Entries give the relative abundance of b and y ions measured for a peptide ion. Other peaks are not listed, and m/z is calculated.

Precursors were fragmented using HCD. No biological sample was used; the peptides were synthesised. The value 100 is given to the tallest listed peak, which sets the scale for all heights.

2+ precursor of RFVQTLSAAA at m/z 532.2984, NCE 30
161.092	63	y2
232.129	8	y3
304.177	3	b2
316.679	15	b5²⁺
319.161	6	y4
373.221	24	b6²⁺
403.245	7	b3
416.737	34	b7²⁺
452.256	5	b8²⁺
487.775	3	b9²⁺
531.304	24	b4
632.352	47	b5
745.436	37	b6
832.468	40	b7
903.505	100	b8
974.542	11	b9

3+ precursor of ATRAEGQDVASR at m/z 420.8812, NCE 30
173.092	16	b2
175.119	13	y1
262.151	3	y2
333.188	17	y3
432.257	5	y4
529.273	2	b5
544.776	100	y10²⁺
547.283	8	y5
586.294	7	b6
595.300	23	y11²⁺
714.353	2	b7
829.380	7	b8

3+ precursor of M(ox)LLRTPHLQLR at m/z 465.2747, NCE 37
175.119	39	y1
261.127	4	b2
265.660	4	b4²⁺
288.203	14	y2
316.183	7	b5²⁺
333.706	14	y5²⁺
364.710	5	b6²⁺
374.211	2	b3
382.232	10	y6²⁺
416.262	57	y3
432.756	2	y7²⁺
433.239	7	b7²⁺
510.807	14	y8²⁺
529.346	100	y4
567.349	82	y9²⁺
623.891	29	y10²⁺
631.360	12	b5
666.405	23	y5
728.412	4	b6
763.457	22	y6
864.505	9	y7

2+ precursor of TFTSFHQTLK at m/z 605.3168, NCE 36
147.113	51	y1
249.123	96	b2
260.197	19	y2
313.685	9	y5²⁺
350.171	12	b3
361.245	20	y3
387.219	15	y6²⁺
430.735	13	y7²⁺
481.259	23	y8²⁺
489.303	38	y4
554.793	6	y9²⁺
626.362	65	y5
721.330	7	b6
773.430	33	y6
849.389	7	b7
860.462	57	y7
950.437	4	b8
961.510	100	y8
1108.579	4	y9

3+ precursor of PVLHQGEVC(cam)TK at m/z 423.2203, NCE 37
147.113	90	y1
197.128	48	b2
224.139	7	b4²⁺
248.160	70	y2
288.169	14	b5²⁺
310.213	13	b3
316.679	6	b6²⁺
381.201	28	b7²⁺
408.191	100	y3
447.271	16	b4
479.724	45	y8²⁺
507.260	39	y4
575.330	5	b5
632.352	30	b6
636.302	5	y5
693.324	63	y6
761.394	14	b7
821.382	21	y7
958.441	6	y8

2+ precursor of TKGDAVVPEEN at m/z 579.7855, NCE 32
133.061	45	y1
230.150	8	b2
262.103	16	y2
391.146	6	y3
402.198	9	b4
473.235	7	b5
488.199	100	y4
572.304	45	b6
587.267	16	y5
671.372	76	b7
897.468	17	b9
1026.510	12	b10

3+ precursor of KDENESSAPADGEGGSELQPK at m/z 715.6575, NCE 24
147.113	2	y1
244.166	64	y2
351.195	1	y6²⁺
372.224	11	y3
373.172	2	b3
408.217	2	y8²⁺
431.183	3	b8²⁺
472.738	2	y9²⁺
479.709	7	b9²⁺
485.308	11	y4
487.215	2	b4
501.249	5	y10²⁺
515.228	3	b10²⁺
558.762	4	y11²⁺
572.741	5	b11²⁺
601.252	11	b12²⁺
614.351	10	y5
616.257	9	b5
642.807	92	y13²⁺
665.773	13	b13²⁺
678.326	9	y14²⁺
694.284	5	b14²⁺
701.383	14	y6
703.289	6	b6
722.795	3	b15²⁺
758.404	25	y7
765.358	1	y16²⁺
766.311	2	b16²⁺
790.321	13	b7
815.426	83	y8
830.832	5	b17²⁺
861.358	100	b8
887.374	5	b18²⁺
944.468	8	y9
951.403	7	b19²⁺
1001.490	15	y10
1029.448	14	b10
1116.517	11	y11
1144.475	11	b11
1187.554	4	y12
1201.497	6	b12
1284.607	5	y13
1330.539	4	b13

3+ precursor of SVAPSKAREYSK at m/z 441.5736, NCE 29
147.113	5	y1
187.108	24	b2
234.145	2	y2
258.145	4	b3
397.208	1	y3
442.230	5	b5
484.762	6	y8²⁺
533.288	65	y9²⁺
568.807	100	y10²⁺
618.341	2	y11²⁺
753.389	4	y6
881.484	3	y7
968.516	6	y8